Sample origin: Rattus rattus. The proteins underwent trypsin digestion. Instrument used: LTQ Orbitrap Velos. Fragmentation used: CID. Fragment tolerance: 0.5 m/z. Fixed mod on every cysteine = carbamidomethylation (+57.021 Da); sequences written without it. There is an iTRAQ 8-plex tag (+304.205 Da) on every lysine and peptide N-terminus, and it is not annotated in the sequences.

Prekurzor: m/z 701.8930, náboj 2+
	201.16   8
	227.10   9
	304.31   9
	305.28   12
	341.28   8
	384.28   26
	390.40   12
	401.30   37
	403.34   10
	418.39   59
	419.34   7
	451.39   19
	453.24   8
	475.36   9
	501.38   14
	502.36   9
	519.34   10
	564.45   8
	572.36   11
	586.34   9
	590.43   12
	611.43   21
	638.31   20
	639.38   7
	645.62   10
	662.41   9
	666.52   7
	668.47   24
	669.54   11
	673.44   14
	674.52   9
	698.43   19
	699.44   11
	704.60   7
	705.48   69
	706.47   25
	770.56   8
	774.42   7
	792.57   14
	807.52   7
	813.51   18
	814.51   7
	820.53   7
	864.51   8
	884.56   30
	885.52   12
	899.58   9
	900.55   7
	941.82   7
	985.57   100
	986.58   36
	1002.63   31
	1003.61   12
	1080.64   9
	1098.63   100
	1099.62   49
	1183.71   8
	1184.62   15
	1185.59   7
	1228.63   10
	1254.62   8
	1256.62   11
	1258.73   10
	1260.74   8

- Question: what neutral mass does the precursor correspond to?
  Result 1401.771 Da; calc: (m/z − 1.00728) × 2.

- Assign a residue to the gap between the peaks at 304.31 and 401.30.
  The gap is 96.99, which matches proline (P), residue mass 97.05.

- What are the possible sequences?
  LTADSPIPER, probability 99%

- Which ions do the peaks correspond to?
  y2+ 304.31; y3-NH3+ 384.28; a1+ 390.40; y3+ 401.30; b1+ 418.39; b1+ M+1 419.34; b2-H2O+ 501.38; b2+ 519.34; b3-H2O+ 572.36; b3+ 590.43; y5+ 611.43; y6+ 698.43; y6+ M+1 699.44; b4+ 705.48; b4+ M+1 706.47; b5-H2O+ 774.42; b5+ 792.57; y7+ 813.51; y7+ M+1 814.51; y8+ 884.56; y8+ M+1 885.52; y9+ 985.57; y9+ M+1 986.58; b7+ 1002.63; b7+ M+1 1003.61; b9+ 1228.63